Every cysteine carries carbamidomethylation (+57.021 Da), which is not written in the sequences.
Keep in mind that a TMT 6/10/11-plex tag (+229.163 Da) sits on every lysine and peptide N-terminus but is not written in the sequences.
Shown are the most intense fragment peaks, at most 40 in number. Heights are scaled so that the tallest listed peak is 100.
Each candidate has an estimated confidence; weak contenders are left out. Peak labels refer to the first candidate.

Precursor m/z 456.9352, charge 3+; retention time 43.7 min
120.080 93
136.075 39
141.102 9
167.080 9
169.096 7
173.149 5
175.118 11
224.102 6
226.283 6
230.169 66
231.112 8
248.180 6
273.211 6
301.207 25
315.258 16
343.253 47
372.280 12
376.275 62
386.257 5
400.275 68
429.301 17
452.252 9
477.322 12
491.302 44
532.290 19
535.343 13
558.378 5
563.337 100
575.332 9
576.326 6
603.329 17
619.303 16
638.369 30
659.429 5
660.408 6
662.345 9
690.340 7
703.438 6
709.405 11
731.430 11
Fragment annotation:
120.080 → imm. F
136.075 → imm. Y
141.102 → int PA-CO
169.096 → int PA
230.169 → intact tag
273.211 → a(1)+
301.207 → b(1)+
372.280 → a(2)+
376.275 → y(1)+
400.275 → b(2)+
491.302 → y(2)+
535.343 → a(3)+
563.337 → b(3)+
638.369 → y(3)+
709.405 → y(4)+
731.430 → b(5)+
Shortlist:
1. AVYPAFDK 99%
Calculated mass: 1367.7855 Da; Mass error: -1.2 ppm; Matched intensity: 69%; Cleavages seen: 7 of 7; Precursor neutral mass: 1367.784 Da

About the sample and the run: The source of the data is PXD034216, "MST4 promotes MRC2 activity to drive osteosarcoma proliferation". The sample comes from Homo sapiens. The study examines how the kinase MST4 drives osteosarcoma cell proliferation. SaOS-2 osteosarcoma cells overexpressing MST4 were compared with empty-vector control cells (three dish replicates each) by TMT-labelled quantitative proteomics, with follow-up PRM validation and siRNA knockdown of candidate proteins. Sample details: strain: SaOS-2; material: osteosarcoma cells; tmt mix: MST4 overexpression and empty vector control, three replicates each. Protein cleavage by trypsin. MS/MS on Orbitrap Fusion, fragmentation by HCD.